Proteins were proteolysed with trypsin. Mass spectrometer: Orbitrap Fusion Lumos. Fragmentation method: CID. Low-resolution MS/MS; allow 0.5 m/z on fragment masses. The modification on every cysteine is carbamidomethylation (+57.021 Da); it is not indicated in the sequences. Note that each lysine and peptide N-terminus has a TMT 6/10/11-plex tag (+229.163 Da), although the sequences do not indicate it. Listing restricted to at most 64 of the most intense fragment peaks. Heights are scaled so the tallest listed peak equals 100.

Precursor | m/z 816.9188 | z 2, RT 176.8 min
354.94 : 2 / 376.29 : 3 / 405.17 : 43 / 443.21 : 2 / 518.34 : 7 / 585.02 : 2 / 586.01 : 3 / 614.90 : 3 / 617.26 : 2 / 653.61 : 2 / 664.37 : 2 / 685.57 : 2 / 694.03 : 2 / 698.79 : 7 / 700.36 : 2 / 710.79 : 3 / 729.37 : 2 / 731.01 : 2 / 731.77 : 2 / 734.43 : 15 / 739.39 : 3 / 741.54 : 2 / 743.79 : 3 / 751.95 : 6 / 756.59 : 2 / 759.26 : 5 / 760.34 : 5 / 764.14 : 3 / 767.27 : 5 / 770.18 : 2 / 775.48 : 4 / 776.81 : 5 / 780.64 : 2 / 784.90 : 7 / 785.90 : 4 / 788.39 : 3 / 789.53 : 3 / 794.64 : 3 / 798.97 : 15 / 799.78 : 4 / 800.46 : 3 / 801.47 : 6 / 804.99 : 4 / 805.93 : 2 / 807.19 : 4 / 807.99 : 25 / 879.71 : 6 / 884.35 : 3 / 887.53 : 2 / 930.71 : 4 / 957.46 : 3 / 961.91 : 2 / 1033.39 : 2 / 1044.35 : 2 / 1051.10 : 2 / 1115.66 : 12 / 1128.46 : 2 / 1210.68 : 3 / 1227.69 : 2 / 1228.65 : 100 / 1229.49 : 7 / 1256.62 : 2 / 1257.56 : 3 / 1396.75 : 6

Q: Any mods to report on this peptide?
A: Yes - oxidation on M13.

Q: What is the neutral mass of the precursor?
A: Multiplying (m/z − 1.00728) by 2 gives a neutral mass of 1631.823 Da.

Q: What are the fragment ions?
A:
- y4, 405.17
- y5 +L, 518.34
- b4, 700.36
- b6 +QE, 957.46
- b8 +SA, 1115.66
- b9 +L, 1228.65
- b11 +PA, 1396.75
- b9-H2O, 1210.68
- a5, 800.46
- p-H2O 2+, 807.99
- b9 isotope, 1229.49

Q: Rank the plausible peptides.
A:
- ILEDQESALPAAM(ox): 0.99

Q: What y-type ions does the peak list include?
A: y4 and y5.